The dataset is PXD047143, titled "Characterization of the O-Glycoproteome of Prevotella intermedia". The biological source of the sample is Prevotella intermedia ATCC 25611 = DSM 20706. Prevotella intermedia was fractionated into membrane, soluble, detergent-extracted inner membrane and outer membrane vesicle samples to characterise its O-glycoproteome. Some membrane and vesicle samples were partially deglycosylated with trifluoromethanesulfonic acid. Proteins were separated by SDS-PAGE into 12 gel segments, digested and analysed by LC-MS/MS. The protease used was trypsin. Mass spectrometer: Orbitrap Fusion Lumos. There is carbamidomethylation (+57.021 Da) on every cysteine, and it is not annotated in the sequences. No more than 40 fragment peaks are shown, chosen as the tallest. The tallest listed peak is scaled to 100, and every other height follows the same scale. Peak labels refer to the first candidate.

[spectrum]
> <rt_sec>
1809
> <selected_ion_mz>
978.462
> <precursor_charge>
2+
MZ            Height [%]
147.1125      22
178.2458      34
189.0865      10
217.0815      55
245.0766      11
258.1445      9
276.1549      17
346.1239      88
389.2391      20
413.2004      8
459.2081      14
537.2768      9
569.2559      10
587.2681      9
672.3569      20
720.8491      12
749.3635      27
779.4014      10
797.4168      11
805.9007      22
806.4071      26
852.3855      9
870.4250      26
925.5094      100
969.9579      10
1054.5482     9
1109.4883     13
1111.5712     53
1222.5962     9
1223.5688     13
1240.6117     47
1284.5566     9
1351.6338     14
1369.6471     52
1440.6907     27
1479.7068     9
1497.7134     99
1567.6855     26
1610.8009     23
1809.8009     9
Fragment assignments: y1 at 147.1125; a2 at 189.0865; b2 at 217.0815; int. DE at 245.0766; y2-H2O at 258.1445; y2 at 276.1549; b3 at 346.1239; y3 at 389.2391; b4 at 459.2081; int. PRPAD at 537.2768; b6-H2O at 569.2559; b6 at 587.2681; y6 at 672.3569; y13++ at 720.8491; y14++ at 749.3635; y15++ at 805.9007; y15++ M+1 at 806.4071; y16++ at 870.4250; y8 at 925.5094; y9 at 1054.5482; y10 at 1111.5712; y11-H2O at 1222.5962; y11 at 1240.6117; b12 at 1284.5566; y12 at 1369.6471; y13 at 1440.6907; y14-H2O at 1479.7068; y14 at 1497.7134; b15 at 1567.6855; y15 at 1610.8009; b17 at 1809.8009
What it could be:
1) TDELGAEEGEPRPADIEK (99%)
Calculated mass: 1954.9120 Da
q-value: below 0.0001
Order taken from the database: T1-D2, P11-R12, P13-D15